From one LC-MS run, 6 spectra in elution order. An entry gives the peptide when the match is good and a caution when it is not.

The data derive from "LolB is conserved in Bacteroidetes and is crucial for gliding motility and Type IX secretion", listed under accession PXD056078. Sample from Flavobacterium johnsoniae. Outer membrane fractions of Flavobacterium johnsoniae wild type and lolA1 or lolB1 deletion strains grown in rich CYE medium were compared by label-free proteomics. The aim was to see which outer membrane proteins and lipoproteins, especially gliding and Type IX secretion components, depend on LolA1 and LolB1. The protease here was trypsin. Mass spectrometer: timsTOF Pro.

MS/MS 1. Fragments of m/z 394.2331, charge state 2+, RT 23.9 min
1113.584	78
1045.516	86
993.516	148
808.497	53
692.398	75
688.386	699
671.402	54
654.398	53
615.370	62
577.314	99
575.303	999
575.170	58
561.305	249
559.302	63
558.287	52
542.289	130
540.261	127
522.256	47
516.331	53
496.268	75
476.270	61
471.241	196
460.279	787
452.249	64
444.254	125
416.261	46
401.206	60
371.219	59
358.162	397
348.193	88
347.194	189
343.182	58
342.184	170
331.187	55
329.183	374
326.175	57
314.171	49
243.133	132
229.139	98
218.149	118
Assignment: VLDLEAK 0.95
Formula: C35H62N8O12 | Share of listed intensity explained: 62% | Protein: Glutamine--fructose-6-phosphate aminotransferase [isomerizing] (glmS, A0A1M5R4V5) | Protein's organism: Flavobacterium johnsoniae | Precursor neutral mass: 786.452 Da
What each peak is:
ion	m/z
y2	218.149
int(LE)	243.133
int(LEA)	314.171
y3-H2O	329.183
y3	347.194
int(DLE)	358.162
y4	460.279
int(LDLE)	471.241
y5-NH3	558.287
y5	575.303
y6	688.386

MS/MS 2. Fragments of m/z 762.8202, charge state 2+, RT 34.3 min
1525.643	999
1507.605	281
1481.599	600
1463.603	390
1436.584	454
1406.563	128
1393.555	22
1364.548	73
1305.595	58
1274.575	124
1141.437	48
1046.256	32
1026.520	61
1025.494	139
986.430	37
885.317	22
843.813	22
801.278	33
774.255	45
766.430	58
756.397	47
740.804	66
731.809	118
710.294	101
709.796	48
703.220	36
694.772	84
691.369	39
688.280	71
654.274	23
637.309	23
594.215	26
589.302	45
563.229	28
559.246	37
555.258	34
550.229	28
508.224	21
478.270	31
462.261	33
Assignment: unknown
Precursor neutral mass: 1523.626 Da

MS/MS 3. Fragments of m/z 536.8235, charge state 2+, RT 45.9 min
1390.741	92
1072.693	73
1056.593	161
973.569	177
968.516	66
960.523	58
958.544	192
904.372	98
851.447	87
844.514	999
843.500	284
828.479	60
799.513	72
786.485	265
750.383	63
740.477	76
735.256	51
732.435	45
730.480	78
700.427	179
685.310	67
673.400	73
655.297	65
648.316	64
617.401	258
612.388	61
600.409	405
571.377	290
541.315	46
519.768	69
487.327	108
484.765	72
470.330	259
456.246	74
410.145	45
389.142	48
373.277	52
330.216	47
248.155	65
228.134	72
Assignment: VENLTGAKIK 0.80
Precursor neutral mass: 1071.632 Da
What each peak is:
ion	m/z
b4	456.246
y6	617.401
y7	730.480
y8	844.514
y9	973.569

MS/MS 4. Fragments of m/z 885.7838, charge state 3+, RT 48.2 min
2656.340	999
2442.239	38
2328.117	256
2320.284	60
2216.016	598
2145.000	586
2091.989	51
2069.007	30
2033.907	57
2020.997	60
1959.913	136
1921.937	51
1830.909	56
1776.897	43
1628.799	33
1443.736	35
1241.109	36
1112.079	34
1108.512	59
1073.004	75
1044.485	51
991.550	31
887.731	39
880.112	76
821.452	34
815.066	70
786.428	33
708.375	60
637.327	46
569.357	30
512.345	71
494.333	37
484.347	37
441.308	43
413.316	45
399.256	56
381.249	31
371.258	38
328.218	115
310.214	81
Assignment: unknown
Precursor neutral mass: 2654.330 Da
Some peaks fit a peptide that may have been co-isolated: ITLLAGQEANDSHWEGLIASAQGFK [z=3] - b4 441.308, b5 512.345, y6 637.327, y8 821.452, y13 1443.736, y18 1959.913, y20 2145.000

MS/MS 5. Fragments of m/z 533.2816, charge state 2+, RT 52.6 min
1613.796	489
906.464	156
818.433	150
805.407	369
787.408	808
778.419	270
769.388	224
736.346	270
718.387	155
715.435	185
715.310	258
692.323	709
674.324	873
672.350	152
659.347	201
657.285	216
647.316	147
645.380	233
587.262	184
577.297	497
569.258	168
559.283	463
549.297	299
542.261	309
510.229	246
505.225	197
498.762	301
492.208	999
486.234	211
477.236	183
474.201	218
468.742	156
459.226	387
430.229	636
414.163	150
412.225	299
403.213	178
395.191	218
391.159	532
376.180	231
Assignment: SLTQFDIEI 0.55
Precursor neutral mass: 1064.549 Da
What each peak is:
ion	m/z
int(QFD)	391.159
b4-H2O	412.225
b4	430.229
int(TQFD)	492.208
b5-H2O	559.283
b5	577.297
b6-H2O	674.324
b6	692.323
b7-H2O	787.408
b7	805.407

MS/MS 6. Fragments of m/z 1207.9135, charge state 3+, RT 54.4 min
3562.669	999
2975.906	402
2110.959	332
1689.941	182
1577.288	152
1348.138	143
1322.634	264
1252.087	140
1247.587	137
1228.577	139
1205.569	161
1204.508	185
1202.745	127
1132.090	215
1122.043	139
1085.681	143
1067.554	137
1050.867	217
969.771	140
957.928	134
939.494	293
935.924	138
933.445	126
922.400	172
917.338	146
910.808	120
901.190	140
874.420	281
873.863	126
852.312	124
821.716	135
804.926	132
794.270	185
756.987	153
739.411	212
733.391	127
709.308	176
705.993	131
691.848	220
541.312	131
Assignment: no confident match
Precursor neutral mass: 3620.719 Da